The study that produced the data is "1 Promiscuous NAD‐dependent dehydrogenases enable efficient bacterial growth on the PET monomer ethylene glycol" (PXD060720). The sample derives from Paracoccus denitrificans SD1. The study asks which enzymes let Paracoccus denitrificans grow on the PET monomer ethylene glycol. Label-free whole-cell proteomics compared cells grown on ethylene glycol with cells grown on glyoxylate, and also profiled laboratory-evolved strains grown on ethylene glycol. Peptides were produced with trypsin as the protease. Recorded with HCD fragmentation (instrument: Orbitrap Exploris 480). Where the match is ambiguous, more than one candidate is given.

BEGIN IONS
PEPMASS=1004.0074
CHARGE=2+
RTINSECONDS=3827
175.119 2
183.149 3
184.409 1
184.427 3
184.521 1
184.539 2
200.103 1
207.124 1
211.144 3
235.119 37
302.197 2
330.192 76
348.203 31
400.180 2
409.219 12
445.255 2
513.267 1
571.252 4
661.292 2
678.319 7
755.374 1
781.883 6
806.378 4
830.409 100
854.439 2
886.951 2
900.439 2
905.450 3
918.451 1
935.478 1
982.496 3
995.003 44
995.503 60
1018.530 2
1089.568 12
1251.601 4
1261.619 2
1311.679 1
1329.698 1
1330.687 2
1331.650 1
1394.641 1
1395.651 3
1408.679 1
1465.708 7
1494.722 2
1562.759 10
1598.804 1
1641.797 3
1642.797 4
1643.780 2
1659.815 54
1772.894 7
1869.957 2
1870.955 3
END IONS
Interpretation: HPIPPGFGDALVQPGDYAR (confidence 99%)
Elemental formula: C92H135N25O26 | Mass error: -0.4 ppm | Bonds covered: 14 of 18 | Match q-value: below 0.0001 | Order not shown by the fragments: G8-D9, P14-D16, Y17-A18
Annotation:
175.119,y1
409.219,y3
678.319,y6
806.378,y7
905.450,y8
1018.530,y9
1089.568,y10
1261.619,y12
1408.679,y13
1465.708,y14
1562.759,y15
781.883,y15++
1659.815,y16
830.409,y16++
1772.894,y17
886.951,y17++
1869.957,y18
935.478,y18++
235.119,b2
348.203,b3
445.255,b4
918.451,b9
1329.698,b13
1598.804,b16
661.292,y6-NH3
1641.797,y16-H2O
1642.797,y16-NH3
330.192,b3-H2O
900.439,b9-H2O
1311.679,b13-H2O
207.124,a2
995.003,prec-H2O++
995.503,prec-NH3++
183.149,internal-PI-CO
211.144,internal-PI
571.252,internal-PPGFGD
1870.955,y18 isotope